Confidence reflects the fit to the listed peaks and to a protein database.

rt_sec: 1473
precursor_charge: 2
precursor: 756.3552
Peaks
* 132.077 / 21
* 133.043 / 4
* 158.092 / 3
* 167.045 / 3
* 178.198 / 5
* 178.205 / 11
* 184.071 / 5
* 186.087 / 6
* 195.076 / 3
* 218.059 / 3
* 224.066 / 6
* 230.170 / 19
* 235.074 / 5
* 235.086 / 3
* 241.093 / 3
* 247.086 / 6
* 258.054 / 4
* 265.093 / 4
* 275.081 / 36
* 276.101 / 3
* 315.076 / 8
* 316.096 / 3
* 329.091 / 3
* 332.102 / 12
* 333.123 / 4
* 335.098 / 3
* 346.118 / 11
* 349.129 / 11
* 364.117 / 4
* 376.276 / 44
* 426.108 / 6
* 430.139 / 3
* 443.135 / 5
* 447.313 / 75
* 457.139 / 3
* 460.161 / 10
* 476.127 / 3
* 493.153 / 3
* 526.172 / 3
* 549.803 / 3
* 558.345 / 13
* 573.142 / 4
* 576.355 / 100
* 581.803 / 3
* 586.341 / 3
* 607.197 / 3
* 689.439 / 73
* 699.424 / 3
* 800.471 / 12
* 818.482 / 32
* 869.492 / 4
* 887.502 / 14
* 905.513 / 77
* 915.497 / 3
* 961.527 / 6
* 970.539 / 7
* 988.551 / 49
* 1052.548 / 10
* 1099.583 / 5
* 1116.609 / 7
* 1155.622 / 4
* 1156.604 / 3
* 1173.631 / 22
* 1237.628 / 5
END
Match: NC(cam)GQM(ox)SEIEAK(tmt)
Chance of being right: 99%
Other possibilities: none
Modified residues: carbamidomethylation on C2, oxidation on M5 and a TMT 6/10/11-plex tag on K11
Chemical formula: C57[13C]4H103N16[15N]O23S2
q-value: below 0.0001
Residues whose order the peaks leave open: N1-C2
Peak annotations:
133.043  immonium C(cam)
158.092  int GQ-28
186.087  int GQ
218.059  int C(cam)G
230.170  cleaved tag
235.074  int M(ox)S
247.086  a2
258.054  b2-17
275.081  b2
276.101  int QM(ox)
315.076  b3-17
332.102  b3
333.123  int GQM(ox)
346.118  int C(cam)GQ
364.117  int M(ox)SE
376.276  y1
443.135  b4-17
447.313  y2
460.161  b4
493.153  int C(cam)GQM(ox)
558.345  y3-18
576.355  y3
581.803  y8-18^2
607.197  b5
689.439  y4
800.471  y5-18
818.482  y5
887.502  y6-18
905.513  y6
988.551  y7-64
1052.548  y7
1116.609  y8-64
1173.631  y9-64
1237.628  y9

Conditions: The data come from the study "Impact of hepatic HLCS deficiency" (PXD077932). Biological source: Mus musculus. Sample conditions: run type: fraction series; material: liver; genotype: Hlcs floxed; time: 24 h fasted; tmt mix: eGFP-injected control and iCre-injected Hlcs liver knockout; fraction: 20. Peptides were produced with trypsin as the protease. Fragment spectra were generated by HCD and measured on Orbitrap Fusion Lumos.